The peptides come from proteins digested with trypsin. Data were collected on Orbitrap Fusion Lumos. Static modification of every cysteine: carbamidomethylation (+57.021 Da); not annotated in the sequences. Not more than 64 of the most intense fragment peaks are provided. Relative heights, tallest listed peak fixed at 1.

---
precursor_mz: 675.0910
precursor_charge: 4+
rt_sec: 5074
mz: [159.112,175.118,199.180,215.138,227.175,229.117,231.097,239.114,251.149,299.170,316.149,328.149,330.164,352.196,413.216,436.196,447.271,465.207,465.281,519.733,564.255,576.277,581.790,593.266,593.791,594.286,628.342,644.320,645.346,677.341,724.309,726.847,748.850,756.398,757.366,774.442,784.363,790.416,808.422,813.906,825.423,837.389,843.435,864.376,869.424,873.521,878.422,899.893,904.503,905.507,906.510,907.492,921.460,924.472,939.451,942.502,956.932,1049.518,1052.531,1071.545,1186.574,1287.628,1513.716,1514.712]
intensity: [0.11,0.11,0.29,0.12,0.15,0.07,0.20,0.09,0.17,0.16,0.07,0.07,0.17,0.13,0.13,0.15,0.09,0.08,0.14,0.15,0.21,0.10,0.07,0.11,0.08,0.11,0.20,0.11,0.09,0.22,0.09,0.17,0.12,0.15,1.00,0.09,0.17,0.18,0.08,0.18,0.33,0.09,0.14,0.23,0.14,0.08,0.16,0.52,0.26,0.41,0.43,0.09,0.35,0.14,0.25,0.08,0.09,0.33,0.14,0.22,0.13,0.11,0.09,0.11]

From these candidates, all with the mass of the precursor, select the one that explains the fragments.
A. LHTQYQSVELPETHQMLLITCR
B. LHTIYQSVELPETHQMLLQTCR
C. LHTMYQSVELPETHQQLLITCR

Option B: LHTIYQSVELPETHQMLLQTCR. Compare the matched b and y ions: 4 for A, 23 for B and 4 for C.

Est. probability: 99%
Identified fragments: {"y12++": 757.366, "y7": 921.460, "y8": 1049.518, "b7-H2O": 825.423, "LL-CO internal": 199.180, "y5": 677.341, "b9": 1071.545, "y4": 564.255, "b5": 628.342, "ET internal": 231.097, "y13++": 813.906, "y6": 790.416, "b2": 251.149, "y5-H2O++": 330.164, "y14++": 878.422, "b6": 756.398, "y3": 436.196, "LL internal": 227.175, "b4": 465.281, "b7": 843.435, "y14-H2O++": 869.424, "b3": 352.196, "y9": 1186.574, "b7-H2O++": 413.216, "y12-NH3++": 748.850, "TI internal": 215.138, "y1": 175.118, "y10++": 644.320, "y10": 1287.628, "y12 isotope": 1514.712, "PETHQ internal": 593.266, "y12": 1513.716, "HT internal": 239.114, "b4-H2O": 447.271, "PETHQM internal": 724.309, "PETH internal": 465.207, "b8": 942.502, "y9++": 593.791, "PET internal": 328.149, "VE internal": 229.117, "SVE internal": 316.149}